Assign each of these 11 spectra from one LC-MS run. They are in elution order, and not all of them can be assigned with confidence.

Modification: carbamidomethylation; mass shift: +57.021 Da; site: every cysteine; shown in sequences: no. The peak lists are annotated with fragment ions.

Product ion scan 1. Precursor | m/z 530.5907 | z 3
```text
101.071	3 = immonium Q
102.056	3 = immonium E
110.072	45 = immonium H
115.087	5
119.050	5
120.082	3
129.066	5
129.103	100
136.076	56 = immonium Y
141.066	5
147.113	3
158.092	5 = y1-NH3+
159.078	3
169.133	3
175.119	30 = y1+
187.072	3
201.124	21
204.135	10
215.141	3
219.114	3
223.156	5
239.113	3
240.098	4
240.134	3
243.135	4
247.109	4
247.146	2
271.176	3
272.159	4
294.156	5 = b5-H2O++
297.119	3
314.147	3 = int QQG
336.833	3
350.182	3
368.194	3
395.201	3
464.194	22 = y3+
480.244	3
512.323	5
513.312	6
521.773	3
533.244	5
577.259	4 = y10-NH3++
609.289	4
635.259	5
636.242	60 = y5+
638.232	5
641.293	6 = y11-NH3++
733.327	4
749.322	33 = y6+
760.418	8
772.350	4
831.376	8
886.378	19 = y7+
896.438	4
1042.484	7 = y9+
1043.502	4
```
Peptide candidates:
* YKQQGVHIGDCER (prob. 0.80)
* other (prob. 0.20)

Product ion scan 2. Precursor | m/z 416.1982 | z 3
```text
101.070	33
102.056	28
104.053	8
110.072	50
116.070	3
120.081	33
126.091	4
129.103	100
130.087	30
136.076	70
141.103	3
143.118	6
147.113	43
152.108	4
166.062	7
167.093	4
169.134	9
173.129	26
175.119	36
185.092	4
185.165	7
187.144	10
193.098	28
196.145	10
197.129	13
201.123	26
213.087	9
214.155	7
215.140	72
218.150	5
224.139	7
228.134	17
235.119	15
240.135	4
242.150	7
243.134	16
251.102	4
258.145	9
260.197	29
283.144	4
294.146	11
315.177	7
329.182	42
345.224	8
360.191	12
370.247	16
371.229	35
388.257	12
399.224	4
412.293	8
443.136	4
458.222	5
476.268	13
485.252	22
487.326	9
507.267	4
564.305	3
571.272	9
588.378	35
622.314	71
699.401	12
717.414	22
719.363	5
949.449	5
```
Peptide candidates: unidentified

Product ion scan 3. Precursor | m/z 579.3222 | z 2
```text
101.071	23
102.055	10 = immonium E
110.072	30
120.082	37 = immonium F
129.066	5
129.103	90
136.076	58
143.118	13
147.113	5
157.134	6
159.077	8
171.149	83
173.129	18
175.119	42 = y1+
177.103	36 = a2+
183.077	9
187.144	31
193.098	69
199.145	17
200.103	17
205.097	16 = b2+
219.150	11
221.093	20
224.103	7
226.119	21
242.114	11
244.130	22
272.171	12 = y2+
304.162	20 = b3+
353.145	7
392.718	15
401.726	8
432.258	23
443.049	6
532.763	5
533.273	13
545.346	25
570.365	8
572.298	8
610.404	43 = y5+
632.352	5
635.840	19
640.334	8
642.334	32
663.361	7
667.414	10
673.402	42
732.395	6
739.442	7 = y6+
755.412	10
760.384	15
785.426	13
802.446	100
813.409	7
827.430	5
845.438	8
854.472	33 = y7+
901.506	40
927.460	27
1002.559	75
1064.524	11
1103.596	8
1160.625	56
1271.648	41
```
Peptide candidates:
* GFVDEPIKPR (prob. 0.85)
* other (prob. 0.15)
Mods: none; Intensity explained: 17%; Backbone bonds with an ion: 6 of 9; From protein: RND family transporter (FUT82_07075, A0A0B7GWM8); Residues the ladder does not order: G1-F2, P6-K8

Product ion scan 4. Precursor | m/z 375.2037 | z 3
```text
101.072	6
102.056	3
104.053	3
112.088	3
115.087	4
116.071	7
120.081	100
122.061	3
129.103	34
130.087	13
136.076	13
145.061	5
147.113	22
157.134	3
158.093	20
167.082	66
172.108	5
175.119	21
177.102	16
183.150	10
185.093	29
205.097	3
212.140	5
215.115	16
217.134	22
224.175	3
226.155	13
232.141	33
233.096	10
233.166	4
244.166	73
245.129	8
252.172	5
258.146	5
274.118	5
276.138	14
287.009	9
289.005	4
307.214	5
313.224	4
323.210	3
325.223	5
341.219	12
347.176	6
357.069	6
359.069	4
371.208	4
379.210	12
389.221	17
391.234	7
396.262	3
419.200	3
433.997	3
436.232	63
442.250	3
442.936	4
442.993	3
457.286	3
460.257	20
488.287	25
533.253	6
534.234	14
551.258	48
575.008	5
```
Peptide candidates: unassigned

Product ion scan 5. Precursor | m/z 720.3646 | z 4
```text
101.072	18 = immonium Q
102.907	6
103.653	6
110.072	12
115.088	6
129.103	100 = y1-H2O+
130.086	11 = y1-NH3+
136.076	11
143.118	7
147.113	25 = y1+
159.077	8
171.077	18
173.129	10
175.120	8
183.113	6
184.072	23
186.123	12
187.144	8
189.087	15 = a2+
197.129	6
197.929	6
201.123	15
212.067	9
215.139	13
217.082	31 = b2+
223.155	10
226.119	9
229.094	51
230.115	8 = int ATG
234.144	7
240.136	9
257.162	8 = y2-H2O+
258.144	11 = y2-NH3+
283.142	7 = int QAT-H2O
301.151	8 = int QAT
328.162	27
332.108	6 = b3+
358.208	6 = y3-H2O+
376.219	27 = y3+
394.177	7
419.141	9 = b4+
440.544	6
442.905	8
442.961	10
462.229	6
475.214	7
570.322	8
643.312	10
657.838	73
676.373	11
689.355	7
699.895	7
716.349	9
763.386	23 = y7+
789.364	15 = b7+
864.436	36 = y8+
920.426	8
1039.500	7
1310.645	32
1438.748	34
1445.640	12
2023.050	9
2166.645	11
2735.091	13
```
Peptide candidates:
* TDDSIKELAQATGDGKDAVVTSNSVTQK (prob. 0.90)
Mods: none; Intensity explained: 38%; Backbone bonds with an ion: 8 of 27; Residues the ladder does not order: T1-D2, I5-E7, L8-V20, S22-V25, T26-Q27

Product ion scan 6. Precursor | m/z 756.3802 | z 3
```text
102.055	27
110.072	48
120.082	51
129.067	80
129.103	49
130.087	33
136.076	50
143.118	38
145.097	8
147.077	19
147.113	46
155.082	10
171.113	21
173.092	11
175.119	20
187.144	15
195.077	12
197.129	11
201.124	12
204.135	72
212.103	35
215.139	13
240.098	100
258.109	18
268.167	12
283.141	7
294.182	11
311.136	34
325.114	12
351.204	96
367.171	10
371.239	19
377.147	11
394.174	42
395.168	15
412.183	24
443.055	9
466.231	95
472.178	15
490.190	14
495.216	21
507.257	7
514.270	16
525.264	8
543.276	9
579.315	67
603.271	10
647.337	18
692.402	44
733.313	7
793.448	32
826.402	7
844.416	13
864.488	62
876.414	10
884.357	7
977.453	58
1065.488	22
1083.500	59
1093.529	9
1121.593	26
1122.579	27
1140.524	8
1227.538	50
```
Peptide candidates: unidentified

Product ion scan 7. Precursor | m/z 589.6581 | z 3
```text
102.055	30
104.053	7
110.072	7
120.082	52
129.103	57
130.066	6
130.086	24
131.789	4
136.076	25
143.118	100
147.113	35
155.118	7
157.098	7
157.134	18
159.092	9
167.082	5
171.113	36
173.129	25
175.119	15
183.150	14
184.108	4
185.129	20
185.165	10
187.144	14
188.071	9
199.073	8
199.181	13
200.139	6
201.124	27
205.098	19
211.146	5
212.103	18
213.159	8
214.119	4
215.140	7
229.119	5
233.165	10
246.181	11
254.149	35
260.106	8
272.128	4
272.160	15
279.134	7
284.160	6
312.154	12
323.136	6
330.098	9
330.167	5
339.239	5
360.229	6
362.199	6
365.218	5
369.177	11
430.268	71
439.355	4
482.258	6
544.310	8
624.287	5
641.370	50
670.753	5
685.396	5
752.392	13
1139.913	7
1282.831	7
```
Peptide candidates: no peptide assigned

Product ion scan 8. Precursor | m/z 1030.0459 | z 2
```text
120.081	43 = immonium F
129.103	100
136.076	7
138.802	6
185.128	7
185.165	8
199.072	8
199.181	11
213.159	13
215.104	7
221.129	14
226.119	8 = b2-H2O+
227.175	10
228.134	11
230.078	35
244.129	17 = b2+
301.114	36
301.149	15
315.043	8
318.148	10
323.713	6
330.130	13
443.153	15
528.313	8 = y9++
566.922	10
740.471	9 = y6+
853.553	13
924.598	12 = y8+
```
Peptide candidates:
* KDHELFSM[+15.9949]MLALPIIER (prob. 0.40)
* KDHELFSMM[+15.9949]LALPIIER (prob. 0.25)
* other (prob. 0.35)
These differ only in where the modification sits.

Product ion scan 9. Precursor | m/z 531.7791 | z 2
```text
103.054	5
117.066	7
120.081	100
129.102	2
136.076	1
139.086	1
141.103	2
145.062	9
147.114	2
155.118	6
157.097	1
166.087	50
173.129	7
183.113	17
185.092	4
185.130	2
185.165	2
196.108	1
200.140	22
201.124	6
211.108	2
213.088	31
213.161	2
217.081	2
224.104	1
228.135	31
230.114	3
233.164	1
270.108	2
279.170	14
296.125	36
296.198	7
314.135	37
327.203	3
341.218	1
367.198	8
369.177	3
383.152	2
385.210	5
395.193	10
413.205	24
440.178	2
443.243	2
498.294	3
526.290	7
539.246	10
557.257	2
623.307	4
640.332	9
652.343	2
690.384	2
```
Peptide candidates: unassigned

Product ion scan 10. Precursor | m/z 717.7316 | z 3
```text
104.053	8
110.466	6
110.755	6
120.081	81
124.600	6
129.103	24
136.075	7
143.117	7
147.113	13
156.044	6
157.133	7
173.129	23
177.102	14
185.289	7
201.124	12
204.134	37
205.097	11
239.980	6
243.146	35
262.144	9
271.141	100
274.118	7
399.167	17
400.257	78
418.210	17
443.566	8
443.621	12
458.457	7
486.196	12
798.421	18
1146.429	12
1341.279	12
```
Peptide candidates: no confident match

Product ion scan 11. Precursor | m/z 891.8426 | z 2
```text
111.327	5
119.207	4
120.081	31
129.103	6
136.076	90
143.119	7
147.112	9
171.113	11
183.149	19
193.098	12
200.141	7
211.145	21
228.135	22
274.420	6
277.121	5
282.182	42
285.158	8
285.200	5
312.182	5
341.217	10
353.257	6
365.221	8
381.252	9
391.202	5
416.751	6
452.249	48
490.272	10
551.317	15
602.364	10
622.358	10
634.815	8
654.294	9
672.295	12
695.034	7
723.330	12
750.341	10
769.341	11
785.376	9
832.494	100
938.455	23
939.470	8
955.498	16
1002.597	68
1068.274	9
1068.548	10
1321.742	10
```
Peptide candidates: unknown
Some peaks fit a peptide that may have been co-isolated: INSNNELIGIIGLGYVGLPLAVSFAK/3 at m/z 891.51, with y1+ 147.11, b2+ 228.14, y3+ 365.22, y4+ 452.25, y5+ 551.32, y6+ 622.36, b6+ 672.30, b7+ 785.38, y8+ 832.49, y10+ 1002.60

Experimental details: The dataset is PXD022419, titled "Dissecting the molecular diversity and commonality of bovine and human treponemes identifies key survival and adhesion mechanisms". Digestion enzyme: trypsin. Measurements were performed with Q Exactive as the instrument.